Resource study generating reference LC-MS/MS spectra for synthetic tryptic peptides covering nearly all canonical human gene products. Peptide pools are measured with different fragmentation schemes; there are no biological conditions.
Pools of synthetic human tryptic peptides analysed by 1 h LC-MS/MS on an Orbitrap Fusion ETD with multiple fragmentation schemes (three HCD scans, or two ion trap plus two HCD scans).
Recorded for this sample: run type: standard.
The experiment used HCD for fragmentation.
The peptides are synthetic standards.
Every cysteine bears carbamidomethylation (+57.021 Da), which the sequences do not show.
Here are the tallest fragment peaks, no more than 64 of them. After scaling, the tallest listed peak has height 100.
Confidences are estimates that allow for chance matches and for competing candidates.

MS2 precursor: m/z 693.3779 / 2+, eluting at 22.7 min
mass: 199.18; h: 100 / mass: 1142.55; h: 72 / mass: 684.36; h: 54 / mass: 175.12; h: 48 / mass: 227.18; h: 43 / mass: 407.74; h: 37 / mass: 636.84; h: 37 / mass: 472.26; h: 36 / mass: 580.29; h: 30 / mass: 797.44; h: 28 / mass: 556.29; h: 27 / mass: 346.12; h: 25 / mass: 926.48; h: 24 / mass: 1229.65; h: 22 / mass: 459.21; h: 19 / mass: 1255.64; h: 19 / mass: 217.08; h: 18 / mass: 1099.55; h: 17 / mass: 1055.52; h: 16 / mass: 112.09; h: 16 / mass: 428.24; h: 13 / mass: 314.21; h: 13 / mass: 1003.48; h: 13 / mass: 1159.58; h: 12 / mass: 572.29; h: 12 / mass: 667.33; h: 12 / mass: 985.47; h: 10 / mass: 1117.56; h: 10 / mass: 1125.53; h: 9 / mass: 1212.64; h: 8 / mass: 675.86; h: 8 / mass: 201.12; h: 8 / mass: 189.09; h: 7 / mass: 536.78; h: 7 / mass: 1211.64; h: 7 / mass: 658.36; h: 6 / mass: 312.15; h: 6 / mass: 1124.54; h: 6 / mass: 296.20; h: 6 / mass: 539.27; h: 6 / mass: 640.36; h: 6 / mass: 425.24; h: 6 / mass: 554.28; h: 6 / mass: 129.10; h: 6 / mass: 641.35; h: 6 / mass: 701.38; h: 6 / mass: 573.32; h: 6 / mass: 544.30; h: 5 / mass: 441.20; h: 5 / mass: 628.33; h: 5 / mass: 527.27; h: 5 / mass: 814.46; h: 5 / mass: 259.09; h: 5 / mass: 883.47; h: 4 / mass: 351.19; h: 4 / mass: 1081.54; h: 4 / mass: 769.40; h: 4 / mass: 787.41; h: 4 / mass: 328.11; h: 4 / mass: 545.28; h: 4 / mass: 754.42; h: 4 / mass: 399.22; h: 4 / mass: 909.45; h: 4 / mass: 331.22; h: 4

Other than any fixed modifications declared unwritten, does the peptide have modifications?
No.

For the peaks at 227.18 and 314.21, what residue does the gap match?
The match is serine (S): gap 87.03, residue mass 87.03.

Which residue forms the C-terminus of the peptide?
Residue: arginine (R).

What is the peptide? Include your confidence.
1) ILSEELQQNRR [99%]

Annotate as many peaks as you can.
y1 175.12; y2 331.22; y4 573.32; y5 701.38; y5(2+) 351.19; y6 814.46; y6(2+) 407.74; y7(2+) 472.26; y8(2+) 536.78; y9 1159.58; y9(2+) 580.29; y10(2+) 636.84; b2 227.18; b3 314.21; b5 572.29; b10 1211.64; y3-NH3 428.24; y4-NH3 556.29; y6-NH3 797.44; y6-NH3(2+) 399.22; y7-NH3 926.48; y9-NH3 1142.55; y10-NH3 1255.64; y10-NH3(2+) 628.33; b3-H2O 296.20; b4-H2O 425.24; b5-H2O 554.28; a2 199.18; a5 544.30; internal SE-CO 189.09; internal LS 201.12; internal SE 217.08; internal EE 259.09; internal SEE-H2O 328.11; internal SEE 346.12; internal LSEE 459.21; internal QQNR 527.27; immonium R-NH3 112.09; b10 isotope 1212.64

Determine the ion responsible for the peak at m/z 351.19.
m/z: 351.19 | Ion: y5(2+) | Description: the last 5 residues (QQNRR), charge 2+

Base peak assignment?
m/z 199.18 is labelled a2, which refers to the first 2 residues (IL), charge 1+, minus CO.

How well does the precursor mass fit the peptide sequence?
The calculated m/z equals 693.3784; accordingly, the error equals -0.7 ppm.